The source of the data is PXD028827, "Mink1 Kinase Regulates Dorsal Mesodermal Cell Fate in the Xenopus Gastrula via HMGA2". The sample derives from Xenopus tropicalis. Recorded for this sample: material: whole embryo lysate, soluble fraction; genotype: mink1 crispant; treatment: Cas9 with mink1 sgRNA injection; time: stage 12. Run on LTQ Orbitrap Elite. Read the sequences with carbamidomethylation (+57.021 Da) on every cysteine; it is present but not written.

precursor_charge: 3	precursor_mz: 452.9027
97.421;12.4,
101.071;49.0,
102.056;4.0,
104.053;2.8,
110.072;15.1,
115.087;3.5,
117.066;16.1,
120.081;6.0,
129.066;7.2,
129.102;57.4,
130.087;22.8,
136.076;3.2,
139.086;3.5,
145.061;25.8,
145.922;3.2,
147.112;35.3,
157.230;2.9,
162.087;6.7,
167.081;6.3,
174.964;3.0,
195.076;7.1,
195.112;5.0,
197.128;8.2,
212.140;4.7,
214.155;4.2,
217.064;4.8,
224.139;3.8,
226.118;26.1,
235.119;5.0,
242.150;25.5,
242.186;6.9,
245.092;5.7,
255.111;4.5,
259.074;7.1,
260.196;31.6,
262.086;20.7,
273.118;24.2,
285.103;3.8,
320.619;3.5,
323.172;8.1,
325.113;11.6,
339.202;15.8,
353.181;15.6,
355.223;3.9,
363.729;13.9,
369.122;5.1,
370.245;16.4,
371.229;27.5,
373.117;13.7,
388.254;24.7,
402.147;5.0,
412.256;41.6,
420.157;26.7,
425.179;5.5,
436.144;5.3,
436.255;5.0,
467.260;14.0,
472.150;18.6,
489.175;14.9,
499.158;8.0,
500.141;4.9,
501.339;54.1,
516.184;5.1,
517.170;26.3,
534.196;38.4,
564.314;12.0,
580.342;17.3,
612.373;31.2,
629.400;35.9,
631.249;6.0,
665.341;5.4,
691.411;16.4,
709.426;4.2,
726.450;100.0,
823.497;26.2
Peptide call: SGQM(ox)NPPQIQLK (near certain)
Modified residues: oxidation on M4
Elemental formula: C57H97N17O19S
Theoretical neutral mass: 1355.6867 Da
Error: -0.3 ppm
Annotation: 147.112: y1; 260.196: y2; 388.254: y3; 501.339: y4; 629.400: y5; 726.450: y6; 363.729: y6(2+); 823.497: y7; 412.256: y7(2+); 145.061: b2; 273.118: b3; 420.157: b4; 534.196: b5; 631.249: b6; 129.102: y1-18; 130.087: y1-17; 242.186: y2-18; 370.245: y3-18; 371.229: y3-17; 612.373: y5-17; 709.426: y6-17; 255.111: b3-18; 402.147: b4-18; 516.184: b5-18; 517.170: b5-17; 117.066: a2; 195.112: int(PP); 214.155: int(QI-28); 226.118: int(PQ); 242.150: int(QI); 262.086: int(M(ox)N); 323.172: int(PPQ); 339.202: int(PQI); 436.255: int(PPQI); 467.260: int(PQIQ); 564.314: int(PPQIQ); 580.342: int(PQIQL); 101.071: imm(Q); 104.053: imm(M)